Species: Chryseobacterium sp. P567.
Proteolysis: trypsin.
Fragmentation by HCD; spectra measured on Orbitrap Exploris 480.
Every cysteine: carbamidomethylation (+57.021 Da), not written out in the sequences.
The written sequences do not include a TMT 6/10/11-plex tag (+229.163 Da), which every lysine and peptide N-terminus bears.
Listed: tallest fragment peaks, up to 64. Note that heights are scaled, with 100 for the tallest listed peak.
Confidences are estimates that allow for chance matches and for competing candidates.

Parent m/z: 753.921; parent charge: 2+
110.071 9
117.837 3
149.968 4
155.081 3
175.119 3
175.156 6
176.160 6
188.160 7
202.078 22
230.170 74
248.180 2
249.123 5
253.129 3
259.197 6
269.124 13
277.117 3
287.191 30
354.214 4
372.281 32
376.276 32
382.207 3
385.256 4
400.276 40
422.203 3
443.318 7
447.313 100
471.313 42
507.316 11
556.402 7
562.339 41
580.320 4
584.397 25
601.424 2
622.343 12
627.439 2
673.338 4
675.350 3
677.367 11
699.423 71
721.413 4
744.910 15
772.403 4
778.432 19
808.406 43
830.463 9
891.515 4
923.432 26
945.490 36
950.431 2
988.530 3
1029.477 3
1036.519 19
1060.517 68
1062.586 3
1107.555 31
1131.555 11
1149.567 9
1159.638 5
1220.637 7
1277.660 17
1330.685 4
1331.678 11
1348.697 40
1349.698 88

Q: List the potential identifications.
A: GIALDMDDAK
Match probability: 90%

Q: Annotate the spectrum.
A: 376.276 -> y1+, 447.313 -> y2+, 562.339 -> y3+, 677.367 -> y4+, 808.406 -> y5+, 923.432 -> y6+, 1036.519 -> y7+, 1107.555 -> y8+, 1220.637 -> y9+, 287.191 -> b1+, 400.276 -> b2+, 471.313 -> b3+, 584.397 -> b4+, 699.423 -> b5+, 830.463 -> b6+, 945.490 -> b7+, 1060.517 -> b8+, 1131.555 -> b9+, 259.197 -> a1+, 372.281 -> a2+, 443.318 -> a3+, 556.402 -> a4+, 744.910 -> p-H2O++, 230.170 -> cleaved tag

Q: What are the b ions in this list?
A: b1, b2, b3, b4, b5, b6, b7, b8 and b9.

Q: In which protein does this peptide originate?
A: Carboxypeptidase Q (EG352_01590, A0AAD0YX97, Chryseobacterium indologenes), residues 358 to 367 (other genes whose proteins hold it: 1).